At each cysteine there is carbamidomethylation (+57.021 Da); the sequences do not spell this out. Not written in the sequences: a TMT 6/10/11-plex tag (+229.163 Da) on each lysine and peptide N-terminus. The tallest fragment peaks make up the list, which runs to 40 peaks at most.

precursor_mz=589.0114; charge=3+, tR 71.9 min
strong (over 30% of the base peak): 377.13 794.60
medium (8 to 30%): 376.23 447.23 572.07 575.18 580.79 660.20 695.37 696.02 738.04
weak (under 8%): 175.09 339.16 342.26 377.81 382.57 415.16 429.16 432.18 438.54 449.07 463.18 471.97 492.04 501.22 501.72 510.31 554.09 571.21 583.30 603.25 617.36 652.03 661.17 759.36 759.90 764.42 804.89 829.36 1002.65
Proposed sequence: AIPNYNVM[Oxidation]GLAK
Conf.: 0.90
Chemical formula: C74[13C]8H135N17[15N]2O21S
Explained intensity: 28%
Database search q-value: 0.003
Taxon: Escherichia coli
Annotation: 376.23 [y1], 429.16 [y2-H2O], 432.18 [y6++], 447.23 [y2], 501.22 [b7++], 575.18 [b8++], 603.25 [b9++], 617.36 [y4], 660.20 [b10++], 695.37 [b11++], 764.42 [y5]

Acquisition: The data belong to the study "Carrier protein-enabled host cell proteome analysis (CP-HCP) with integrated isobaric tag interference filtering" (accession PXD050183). The sample comes from Escherichia coli. Sample details: strain: DH5-alpha; material: cell lysate digest; medium: LB broth. The peptides result from digestion with trypsin. Mass spectrometer: Orbitrap Fusion. Fragmentation method: CID. MS2 resolution: low (0.5 m/z tolerance).